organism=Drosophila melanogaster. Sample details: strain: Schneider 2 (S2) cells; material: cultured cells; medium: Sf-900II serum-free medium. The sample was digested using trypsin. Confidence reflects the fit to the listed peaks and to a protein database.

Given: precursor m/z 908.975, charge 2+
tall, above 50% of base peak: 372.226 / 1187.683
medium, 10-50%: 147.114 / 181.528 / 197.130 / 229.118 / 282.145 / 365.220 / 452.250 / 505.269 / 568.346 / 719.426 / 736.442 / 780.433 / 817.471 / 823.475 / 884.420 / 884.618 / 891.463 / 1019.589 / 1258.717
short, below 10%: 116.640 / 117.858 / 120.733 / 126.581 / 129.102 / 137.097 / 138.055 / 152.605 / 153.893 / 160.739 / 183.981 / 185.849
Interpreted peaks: 147.114 is y1; 372.226 is y3; 568.346 is y5; 736.442 is y7; 823.475 is y8; 1019.589 is y10; 1187.683 is y12; 1258.717 is y13; 229.118 is b2; 129.102 is y1-H2O; 197.130 is internal PV; 365.220 is internal PAPV; 452.250 is internal PAPVS
Interpretation: VENSEAPAPVSPAPVPQK (99%)
Modifications: none | Molecular formula: C80H129N21O27 | Backbone bonds with an ion: 9 of 17 | From protein: SD06626p (Chro, Q8T9D1) | Location: 499-516 | Measured neutral mass: 1815.935 Da | Stretches of unproven order: V1-E2, N3-E5, P7-A8, P9-V10, P12-A13, P14-V15, P16-Q17